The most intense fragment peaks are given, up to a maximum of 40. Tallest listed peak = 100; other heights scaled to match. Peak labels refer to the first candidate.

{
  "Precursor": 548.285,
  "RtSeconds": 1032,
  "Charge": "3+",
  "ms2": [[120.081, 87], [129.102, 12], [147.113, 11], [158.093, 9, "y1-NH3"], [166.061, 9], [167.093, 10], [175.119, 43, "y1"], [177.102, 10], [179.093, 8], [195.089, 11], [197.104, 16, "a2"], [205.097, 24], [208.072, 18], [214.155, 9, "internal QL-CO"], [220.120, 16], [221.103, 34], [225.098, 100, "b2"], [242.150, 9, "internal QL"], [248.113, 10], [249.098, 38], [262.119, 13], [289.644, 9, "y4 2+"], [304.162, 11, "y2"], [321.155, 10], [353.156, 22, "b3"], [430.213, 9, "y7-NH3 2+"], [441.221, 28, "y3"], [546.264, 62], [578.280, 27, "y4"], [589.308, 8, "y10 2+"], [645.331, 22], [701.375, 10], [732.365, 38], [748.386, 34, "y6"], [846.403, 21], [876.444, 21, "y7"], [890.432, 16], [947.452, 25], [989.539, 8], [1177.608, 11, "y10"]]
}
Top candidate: SHQLSTLQGLHHER - confident, 99%
Calculated monoisotopic mass: 1641.8336 Da | Matched intensity: 41% | Protein: Metal-dependent carboxypeptidase (MXAN_5988, Q1CZQ0) | Organism: Myxococcus xanthus | Neutral mass: 1641.833 Da | Residues the ladder does not order: S1-H2, S5-L7, G9-L10
Likely interfering peptide: FGGTSVGNAER, 2+, precursor 547.77. Ions: b2 205.097, b3 262.119, y5 546.264, y6 645.331, y7 732.365, y9 890.432, y10 947.452

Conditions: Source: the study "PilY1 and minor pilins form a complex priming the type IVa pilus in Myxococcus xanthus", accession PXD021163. Derived from Myxococcus xanthus DK 1622. Digestion of the proteins employed trypsin. The measurements were made on Q Exactive.